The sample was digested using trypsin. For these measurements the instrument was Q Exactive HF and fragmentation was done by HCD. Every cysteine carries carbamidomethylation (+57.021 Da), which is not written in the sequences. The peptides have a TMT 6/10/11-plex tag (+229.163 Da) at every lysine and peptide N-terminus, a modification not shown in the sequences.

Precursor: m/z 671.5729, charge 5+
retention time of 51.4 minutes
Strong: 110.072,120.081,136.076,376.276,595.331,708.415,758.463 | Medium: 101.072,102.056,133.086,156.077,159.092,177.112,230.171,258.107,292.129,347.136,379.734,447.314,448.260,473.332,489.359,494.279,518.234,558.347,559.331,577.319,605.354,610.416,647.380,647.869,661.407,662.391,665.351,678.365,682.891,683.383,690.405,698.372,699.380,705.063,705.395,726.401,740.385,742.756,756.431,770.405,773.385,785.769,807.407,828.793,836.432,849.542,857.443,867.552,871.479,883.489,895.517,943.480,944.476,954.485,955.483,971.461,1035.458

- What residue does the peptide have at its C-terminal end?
  Residue: lysine (K).

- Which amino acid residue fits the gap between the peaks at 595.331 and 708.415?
  The distance between the peaks is 113.084, which fits the residue mass of leucine or isoleucine (L/I), 113.084.

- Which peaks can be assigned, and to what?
  101.072 -> Imm-Q | 102.056 -> Imm-E | 110.072 -> Imm-H | 120.081 -> Imm-F | 136.076 -> Imm-Y | 230.171 -> tag ion | 258.107 -> internal-QE | 292.129 -> internal-YQ | 376.276 -> y1 | 379.734 -> y5²⁺ | 448.260 -> y6²⁺ | 489.359 -> y2 | 494.279 -> b2 | 577.319 -> b3-H2O | 595.331 -> b3 | 647.380 -> y10²⁺ | 661.407 -> y4 | 682.891 -> y11²⁺ | 690.405 -> b4-H2O | 705.063 -> y15³⁺ | 705.395 -> y15³⁺+i | 708.415 -> b4 | 742.756 -> y16³⁺ | 756.431 -> y12²⁺ | 758.463 -> y5 | 785.769 -> y17³⁺ | 871.479 -> b5 | 895.517 -> y6

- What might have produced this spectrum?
  TYTIYQELEKDFAAEVVHPGDLK
Reliability: 99%

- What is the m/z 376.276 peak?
  m/z 376.276 corresponds to y1, i.e. the last residue (K), charge 1+.

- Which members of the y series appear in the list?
  y1, y2, y4, y5, y6, y10, y11, y12, y15, y16 and y17.

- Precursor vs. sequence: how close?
  Compared with the calculated m/z (671.5705), the error amounts to +3.5 ppm.